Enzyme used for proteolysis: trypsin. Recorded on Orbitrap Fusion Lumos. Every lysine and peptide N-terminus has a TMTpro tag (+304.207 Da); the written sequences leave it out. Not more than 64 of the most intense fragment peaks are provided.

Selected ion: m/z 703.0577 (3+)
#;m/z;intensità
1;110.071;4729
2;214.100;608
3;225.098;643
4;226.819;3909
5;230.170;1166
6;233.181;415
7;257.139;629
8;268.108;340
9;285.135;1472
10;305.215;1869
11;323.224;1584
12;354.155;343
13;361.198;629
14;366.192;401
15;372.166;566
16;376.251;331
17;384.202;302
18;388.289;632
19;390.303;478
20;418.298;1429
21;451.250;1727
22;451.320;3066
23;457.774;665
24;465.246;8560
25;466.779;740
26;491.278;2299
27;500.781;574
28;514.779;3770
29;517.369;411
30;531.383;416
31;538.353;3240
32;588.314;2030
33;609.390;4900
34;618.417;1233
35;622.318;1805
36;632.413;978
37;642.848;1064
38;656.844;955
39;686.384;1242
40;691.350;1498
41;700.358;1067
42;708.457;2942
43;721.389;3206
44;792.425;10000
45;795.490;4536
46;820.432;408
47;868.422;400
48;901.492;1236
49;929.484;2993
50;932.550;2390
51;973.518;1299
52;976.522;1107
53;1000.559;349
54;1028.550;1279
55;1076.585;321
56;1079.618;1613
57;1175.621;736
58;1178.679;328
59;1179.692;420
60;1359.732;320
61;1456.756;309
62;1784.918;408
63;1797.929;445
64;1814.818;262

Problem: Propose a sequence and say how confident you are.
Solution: ADMVAHVFHSVASK
Confidence: secure, 99%

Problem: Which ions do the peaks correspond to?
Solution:
mz,ion
792.425,b(5)
465.246,b(6)(2+)
609.390,y(3)
110.071,H immonium
795.490,y(5)
514.779,b(7)(2+)
538.353,y(2)
721.389,b(4)
451.320,y(1)
929.484,b(6)
708.457,y(4)
932.550,y(6)
491.278,b(2)
588.314,b(8)(2+)
305.215,tag ion
622.318,b(3)
1079.618,y(7)
691.350,b(10)-H2O(2+)
285.135,int(FH)
1028.550,b(7)
901.492,a(6)
700.358,b(10)(2+)
656.844,b(9)(2+)
466.779,y(6)(2+)
1175.621,b(8)
457.774,y(6)-H2O(2+)
225.098,int(HS)
257.139,int(FH-CO)
372.166,int(FHS)
1179.692,y(8) 13C
1000.559,a(7)
354.155,int(FHS-H2O)
376.251,b(1)
1178.679,y(8)
384.202,int(HVF)

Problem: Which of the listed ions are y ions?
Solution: y1, y2, y3, y4, y5, y6, y7 and y8.

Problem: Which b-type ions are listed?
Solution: b1, b2, b3, b4, b5, b6, b7, b8, b9 and b10.

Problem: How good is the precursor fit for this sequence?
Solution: The calculated m/z is 703.0587, so the error is -1.4 ppm.

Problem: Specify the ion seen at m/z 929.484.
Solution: It is b(6) at m/z 929.484: the first 6 residues (ADMVAH), charge 1+.